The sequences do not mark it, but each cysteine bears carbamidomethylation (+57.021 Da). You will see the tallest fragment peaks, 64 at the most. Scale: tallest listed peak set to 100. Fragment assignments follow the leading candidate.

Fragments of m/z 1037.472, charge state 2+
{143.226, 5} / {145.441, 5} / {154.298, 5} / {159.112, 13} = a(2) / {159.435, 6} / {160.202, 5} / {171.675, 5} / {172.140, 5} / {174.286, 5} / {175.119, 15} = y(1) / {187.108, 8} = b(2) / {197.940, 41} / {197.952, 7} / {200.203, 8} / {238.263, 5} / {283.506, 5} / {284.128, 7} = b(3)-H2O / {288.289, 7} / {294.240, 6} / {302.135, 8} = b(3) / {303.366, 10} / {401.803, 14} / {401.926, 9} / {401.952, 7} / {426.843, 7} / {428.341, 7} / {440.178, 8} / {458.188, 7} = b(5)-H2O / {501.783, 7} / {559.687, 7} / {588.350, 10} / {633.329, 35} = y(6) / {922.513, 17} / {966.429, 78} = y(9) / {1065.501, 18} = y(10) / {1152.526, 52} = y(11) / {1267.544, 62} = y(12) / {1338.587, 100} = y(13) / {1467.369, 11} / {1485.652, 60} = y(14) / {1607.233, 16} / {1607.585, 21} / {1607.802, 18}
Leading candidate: SVDSSLFADSVSMDSSGNLR (confidence 0.99)
PTMs: none
Monoisotopic mass: 2072.9321 Da
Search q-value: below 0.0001
Observed mass: 2072.929 Da

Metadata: The sample was prepared from Schistosoma mansoni. Experimental condition: material: esophageal fragment of adult worm; time: adult, 45 days after mouse infection. The protease here was trypsin. Instrument: Q Exactive HF.